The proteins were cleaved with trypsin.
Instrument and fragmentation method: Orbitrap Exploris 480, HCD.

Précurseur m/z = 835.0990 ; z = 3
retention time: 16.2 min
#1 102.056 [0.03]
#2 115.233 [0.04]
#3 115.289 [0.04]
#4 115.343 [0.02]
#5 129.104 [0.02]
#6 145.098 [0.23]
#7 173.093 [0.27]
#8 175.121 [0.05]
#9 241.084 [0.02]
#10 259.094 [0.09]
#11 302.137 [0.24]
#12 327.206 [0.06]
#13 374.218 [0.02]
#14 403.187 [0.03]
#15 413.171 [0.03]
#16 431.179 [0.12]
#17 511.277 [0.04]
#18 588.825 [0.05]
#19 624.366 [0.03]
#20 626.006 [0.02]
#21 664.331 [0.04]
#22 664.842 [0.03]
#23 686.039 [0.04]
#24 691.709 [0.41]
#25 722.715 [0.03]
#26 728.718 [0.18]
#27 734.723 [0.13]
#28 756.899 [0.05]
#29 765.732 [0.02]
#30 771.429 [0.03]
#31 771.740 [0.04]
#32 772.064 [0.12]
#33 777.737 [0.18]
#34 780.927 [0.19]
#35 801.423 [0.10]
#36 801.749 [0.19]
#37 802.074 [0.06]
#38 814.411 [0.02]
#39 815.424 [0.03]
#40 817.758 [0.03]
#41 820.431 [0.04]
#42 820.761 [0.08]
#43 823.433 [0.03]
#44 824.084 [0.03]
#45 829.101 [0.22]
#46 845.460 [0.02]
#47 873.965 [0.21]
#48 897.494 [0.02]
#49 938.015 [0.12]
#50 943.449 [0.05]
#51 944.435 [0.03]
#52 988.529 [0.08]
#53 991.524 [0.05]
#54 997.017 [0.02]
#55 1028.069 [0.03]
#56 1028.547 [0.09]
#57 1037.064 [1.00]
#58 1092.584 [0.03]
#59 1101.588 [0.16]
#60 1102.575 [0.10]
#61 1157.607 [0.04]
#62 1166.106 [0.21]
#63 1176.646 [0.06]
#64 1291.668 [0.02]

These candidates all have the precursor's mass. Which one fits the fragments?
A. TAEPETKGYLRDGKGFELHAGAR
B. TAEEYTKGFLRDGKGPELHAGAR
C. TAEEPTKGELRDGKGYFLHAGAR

Select C (TAEEPTKGELRDGKGYFLHAGAR). Ion types: b and y; matched: 13 for A, 12 for B and 24 for C.

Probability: 99%
Assignments: immonium E 102.056 | a2 145.098 | b2 173.093 | y1 175.121 | int(EE-H2O) 241.084 | int(EE) 259.094 | b3 302.137 | int(PTK) 327.206 | y4 374.218 | a4 403.187 | b4-H2O 413.171 | b4 431.179 | y5 511.277 | y11^2+ 588.825 | y6 624.366 | b12^2+ 664.331 | y20^3+ 734.723 | b14^2+ 756.899 | y7 771.429 | y21^3+ 777.737 | y14^2+ 780.927 | y22^3+ 801.423 | b8 814.411 | precursor-H2O^3+ 829.101 | y15^2+ 845.460 | y16^2+ 873.965 | y17^2+ 938.015 | b9 943.449 | y18^2+ 988.529 | y9 991.524 | b18^2+ 997.017 | y19-H2O^2+ 1028.069 | y19-NH3^2+ 1028.547 | y19^2+ 1037.064 | y20-H2O^2+ 1092.584 | y20^2+ 1101.588 | y10-NH3 1102.575 | y21-NH3^2+ 1157.607 | y21^2+ 1166.106 | y11 1176.646 | y12 1291.668